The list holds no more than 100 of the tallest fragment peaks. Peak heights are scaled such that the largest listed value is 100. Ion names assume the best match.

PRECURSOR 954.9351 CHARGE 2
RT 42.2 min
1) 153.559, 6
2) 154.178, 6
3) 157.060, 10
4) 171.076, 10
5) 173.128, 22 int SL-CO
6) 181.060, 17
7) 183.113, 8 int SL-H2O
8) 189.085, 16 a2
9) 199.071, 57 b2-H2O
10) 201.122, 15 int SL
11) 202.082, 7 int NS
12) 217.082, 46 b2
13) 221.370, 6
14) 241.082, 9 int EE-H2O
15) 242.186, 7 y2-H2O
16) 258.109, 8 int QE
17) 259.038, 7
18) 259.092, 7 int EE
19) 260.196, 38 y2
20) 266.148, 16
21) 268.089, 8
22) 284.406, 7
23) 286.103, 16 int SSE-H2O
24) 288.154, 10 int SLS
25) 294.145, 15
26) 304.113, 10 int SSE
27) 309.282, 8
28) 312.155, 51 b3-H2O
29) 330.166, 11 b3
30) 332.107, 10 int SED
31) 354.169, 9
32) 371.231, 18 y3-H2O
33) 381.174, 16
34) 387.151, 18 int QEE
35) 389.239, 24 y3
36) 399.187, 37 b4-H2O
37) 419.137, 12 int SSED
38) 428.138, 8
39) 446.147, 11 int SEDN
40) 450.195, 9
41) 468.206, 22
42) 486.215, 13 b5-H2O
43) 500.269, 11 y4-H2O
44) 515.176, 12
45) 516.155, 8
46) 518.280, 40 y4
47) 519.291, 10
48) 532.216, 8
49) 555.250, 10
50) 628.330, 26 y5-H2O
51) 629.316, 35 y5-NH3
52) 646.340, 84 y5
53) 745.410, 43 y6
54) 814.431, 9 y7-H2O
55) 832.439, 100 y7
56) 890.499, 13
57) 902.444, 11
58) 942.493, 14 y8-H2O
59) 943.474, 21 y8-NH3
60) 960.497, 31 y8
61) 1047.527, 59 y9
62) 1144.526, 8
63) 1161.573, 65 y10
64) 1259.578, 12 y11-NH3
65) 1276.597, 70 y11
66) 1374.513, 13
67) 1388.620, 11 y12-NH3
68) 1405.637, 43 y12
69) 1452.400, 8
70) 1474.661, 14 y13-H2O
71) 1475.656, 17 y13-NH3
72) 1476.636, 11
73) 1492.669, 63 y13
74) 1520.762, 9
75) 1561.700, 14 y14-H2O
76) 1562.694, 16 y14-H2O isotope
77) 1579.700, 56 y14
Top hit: ESLSSEDNSQSVQEELK (99%)
Modifications: none
Formula: C76H125N21O36
Calculated monoisotopic mass: 1907.8596 Da
Precursor error: -2.1 ppm
Explained intensity: 82%
Backbone bonds with an ion: 14 of 16
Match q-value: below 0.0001
Species: Homo sapiens
Residues whose order the peaks leave open: E1-S2, L16-K17

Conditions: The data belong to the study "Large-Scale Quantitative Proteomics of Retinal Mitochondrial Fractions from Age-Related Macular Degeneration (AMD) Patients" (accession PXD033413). Species of origin: Homo sapiens. Proteolysis: trypsin. Spectra from Orbitrap Fusion Lumos.